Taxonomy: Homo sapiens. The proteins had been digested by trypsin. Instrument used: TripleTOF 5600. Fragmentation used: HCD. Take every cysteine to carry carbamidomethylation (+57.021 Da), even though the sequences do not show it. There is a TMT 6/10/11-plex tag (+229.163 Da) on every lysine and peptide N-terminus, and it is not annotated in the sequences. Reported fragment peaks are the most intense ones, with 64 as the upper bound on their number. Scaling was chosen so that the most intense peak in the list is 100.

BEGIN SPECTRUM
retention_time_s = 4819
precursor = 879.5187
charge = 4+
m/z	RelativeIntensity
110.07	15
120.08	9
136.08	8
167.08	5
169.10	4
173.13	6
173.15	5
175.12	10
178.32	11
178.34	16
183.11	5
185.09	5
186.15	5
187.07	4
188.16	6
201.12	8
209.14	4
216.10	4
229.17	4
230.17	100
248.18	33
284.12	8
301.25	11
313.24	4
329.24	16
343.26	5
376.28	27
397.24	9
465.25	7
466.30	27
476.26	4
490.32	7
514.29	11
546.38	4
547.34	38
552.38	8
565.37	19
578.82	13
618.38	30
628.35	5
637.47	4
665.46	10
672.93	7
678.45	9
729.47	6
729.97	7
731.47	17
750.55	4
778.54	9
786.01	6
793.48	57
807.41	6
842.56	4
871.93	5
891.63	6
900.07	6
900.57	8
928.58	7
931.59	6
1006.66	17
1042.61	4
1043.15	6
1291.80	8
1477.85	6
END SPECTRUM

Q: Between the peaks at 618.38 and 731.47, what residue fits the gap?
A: A gap of 113.09 fits leucine or isoleucine (L/I), residue mass 113.08.

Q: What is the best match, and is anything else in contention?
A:
  VHVIDPPKIILDGLDADNTVTVIAGNK | 0.99

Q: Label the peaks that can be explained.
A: {"376.28": "y1", "490.32": "y2", "547.34": "y3", "618.38": "y4", "731.47": "y5", "931.59": "y7", "329.24": "b1", "466.30": "b2", "565.37": "b3", "678.45": "b4", "793.48": "b5", "397.24": "b5²⁺", "672.93": "b8²⁺", "729.47": "b9²⁺", "786.01": "b10²⁺", "842.56": "b11²⁺", "900.07": "b12²⁺", "928.58": "b13²⁺", "301.25": "a1", "173.13": "internal-TV-CO", "183.11": "internal-TV-H2O", "187.07": "internal-DA", "201.12": "internal-TV", "216.10": "internal-NT", "465.25": "internal-HVID", "552.38": "internal-PPK", "665.46": "internal-PPKI", "778.54": "internal-PPKII", "891.63": "internal-PPKIIL", "110.07": "H immonium", "230.17": "cleaved tag", "729.97": "b9²⁺ 13C"}

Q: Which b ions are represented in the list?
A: b1, b2, b3, b4, b5, b8, b9, b10, b11, b12 and b13.

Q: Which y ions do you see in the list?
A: y1, y2, y3, y4, y5 and y7.

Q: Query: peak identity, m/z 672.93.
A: At m/z 672.93: b8²⁺, corresponding to the first 8 residues (VHVIDPPK), charge 2+.

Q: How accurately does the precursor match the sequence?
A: By calculation the m/z is 879.5168, which means an error of +2.2 ppm.